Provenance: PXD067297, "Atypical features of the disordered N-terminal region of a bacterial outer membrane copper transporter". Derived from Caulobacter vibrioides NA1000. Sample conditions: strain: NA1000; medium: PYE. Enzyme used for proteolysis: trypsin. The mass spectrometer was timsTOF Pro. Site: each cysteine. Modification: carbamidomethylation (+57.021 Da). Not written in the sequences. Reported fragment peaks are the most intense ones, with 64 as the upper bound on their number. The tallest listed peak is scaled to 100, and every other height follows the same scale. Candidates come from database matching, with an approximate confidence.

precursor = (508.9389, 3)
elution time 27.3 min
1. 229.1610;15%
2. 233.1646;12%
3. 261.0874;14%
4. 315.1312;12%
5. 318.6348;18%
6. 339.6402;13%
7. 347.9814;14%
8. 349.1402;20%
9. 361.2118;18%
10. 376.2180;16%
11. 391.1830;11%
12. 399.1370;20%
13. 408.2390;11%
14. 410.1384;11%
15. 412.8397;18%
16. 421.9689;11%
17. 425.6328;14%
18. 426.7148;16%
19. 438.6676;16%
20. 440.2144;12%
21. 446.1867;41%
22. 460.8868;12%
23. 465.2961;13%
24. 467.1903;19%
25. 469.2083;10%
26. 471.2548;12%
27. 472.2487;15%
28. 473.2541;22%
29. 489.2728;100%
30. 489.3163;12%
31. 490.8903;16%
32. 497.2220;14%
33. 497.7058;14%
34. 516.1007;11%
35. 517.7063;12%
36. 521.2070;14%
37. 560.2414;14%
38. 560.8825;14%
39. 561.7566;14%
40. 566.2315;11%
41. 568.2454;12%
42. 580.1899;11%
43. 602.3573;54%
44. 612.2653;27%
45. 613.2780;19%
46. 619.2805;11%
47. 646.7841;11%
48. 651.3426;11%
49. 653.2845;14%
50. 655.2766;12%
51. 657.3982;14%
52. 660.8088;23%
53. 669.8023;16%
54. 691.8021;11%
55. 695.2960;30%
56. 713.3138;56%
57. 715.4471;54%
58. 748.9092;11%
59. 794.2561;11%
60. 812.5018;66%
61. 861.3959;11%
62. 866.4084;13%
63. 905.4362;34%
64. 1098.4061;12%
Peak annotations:
489.27 y4
602.36 y5
715.45 y6
812.50 y7
612.27 b6
713.31 b7
472.25 y4-NH3
695.30 b7-H2O
905.44 b9-H2O
Call: DPTNSPTPLIQVSR
How sure: 0.90
Mods: none; From protein: TonB-dependent outer membrane receptor ChvT (chvT, A0A0H3CCA6); Protein positions: 54-67; Protein's organism: Caulobacter vibrioides; Observed mass: 1523.795 Da; Residues whose order the peaks leave open: D1-P6, Q11-R14